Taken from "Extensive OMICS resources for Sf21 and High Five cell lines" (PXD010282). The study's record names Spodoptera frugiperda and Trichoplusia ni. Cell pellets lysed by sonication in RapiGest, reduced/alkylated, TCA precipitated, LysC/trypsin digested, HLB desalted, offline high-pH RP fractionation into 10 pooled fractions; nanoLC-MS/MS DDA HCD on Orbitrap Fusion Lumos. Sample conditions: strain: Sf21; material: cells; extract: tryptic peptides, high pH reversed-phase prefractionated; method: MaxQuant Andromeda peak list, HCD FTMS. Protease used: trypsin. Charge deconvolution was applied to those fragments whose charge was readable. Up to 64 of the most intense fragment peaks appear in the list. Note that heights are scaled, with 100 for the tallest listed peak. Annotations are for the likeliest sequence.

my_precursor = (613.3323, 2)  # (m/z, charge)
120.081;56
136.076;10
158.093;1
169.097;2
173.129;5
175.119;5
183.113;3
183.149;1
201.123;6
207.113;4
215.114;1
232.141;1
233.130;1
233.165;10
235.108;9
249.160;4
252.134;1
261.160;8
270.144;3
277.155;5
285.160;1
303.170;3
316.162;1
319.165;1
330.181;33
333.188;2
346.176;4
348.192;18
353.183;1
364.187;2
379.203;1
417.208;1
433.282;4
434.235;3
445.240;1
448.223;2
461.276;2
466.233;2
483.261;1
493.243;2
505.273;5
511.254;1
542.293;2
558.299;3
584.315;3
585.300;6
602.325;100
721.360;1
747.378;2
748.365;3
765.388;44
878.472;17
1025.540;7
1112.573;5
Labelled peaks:
ion	m/z
y1	175.119
y2	232.141
y3	333.188
y4	434.235
y5	505.273
y6	602.325
y7	765.388
y8	878.472
y9	1025.540
y10	1112.573
b2	201.123
b3	348.192
b4	461.276
y1-NH3	158.093
y2-NH3	215.114
y3-NH3	316.162
y4-NH3	417.208
y6-H2O	584.315
y6-NH3	585.300
y7-H2O	747.378
y7-NH3	748.365
b2-H2O	183.113
b3-H2O	330.181
a2	173.129
a4	433.282
int(PA)	169.097
int(SF-CO)	207.113
int(FL-CO)	233.165
int(SF)	235.108
int(LY-CO)	249.160
int(PAT-H2O)	252.134
int(FL)	261.160
int(PAT)	270.144
int(LY)	277.155
int(SFLY)	511.254
imm(F)	120.081
imm(Y)	136.076
Peptide: LSFLYPATTGR - almost certain
Modifications: none
Calculated monoisotopic mass: 1224.6503 Da
Mass error: -0.2 ppm
Intensity explained: 93%
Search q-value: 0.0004
Observed mass: 1224.650 Da